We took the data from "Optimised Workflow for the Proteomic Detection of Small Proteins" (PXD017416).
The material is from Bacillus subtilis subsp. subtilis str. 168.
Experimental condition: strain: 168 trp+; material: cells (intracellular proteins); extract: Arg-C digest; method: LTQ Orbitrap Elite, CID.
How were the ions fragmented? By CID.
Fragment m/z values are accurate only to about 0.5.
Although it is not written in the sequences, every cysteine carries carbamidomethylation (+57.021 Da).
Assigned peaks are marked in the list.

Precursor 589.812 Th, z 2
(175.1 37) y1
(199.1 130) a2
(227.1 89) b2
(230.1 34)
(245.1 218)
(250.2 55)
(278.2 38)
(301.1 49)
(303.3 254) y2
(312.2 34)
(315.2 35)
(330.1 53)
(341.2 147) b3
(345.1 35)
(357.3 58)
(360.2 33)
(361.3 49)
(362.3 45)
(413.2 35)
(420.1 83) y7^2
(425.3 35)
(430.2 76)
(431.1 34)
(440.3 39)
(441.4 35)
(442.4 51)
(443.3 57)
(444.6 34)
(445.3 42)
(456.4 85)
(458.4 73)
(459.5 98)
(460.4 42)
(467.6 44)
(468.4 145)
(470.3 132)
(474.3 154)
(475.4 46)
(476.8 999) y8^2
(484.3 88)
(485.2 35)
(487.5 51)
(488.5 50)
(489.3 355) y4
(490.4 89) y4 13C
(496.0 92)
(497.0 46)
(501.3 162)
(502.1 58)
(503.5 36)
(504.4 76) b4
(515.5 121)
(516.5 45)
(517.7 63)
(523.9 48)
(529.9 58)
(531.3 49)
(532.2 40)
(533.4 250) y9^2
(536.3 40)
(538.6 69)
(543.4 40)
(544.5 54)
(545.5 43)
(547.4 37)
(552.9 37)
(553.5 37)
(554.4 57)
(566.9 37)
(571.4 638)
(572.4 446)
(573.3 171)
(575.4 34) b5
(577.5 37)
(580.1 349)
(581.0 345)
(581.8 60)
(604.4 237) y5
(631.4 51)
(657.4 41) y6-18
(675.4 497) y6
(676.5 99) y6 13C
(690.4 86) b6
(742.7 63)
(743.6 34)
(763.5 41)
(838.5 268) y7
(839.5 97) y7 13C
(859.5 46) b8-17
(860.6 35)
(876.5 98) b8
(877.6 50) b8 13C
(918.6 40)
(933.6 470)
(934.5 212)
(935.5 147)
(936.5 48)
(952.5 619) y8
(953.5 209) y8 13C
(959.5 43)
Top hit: LINYADGEKR (99%)
Share of listed intensity explained: 42%; Backbone bonds with an ion: 8 of 9; Protein match: Large ribosomal subunit protein uL2 (rplB, P42919); Position in protein: 93-102; Species: Bacillus subtilis; Order not shown by the fragments: G7-E8